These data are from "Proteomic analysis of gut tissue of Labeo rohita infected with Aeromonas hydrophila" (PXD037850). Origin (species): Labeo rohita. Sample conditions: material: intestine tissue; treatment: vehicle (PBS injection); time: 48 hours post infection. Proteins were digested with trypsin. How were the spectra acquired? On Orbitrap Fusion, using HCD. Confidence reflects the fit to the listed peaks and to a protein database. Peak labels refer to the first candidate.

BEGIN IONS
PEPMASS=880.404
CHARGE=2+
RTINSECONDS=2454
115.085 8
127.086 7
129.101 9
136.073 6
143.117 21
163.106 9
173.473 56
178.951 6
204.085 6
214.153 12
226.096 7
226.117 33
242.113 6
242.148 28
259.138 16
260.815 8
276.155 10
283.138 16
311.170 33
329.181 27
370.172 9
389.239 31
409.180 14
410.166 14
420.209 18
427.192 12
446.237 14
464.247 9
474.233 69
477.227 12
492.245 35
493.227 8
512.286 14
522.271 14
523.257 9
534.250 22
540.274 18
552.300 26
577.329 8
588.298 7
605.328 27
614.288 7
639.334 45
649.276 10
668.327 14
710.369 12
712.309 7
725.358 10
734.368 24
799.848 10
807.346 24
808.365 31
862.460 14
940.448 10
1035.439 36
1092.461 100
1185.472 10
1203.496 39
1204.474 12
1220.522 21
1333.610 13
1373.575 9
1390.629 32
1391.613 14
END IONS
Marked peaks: none made
Candidate: not identified
Neutral mass: 1758.793 Da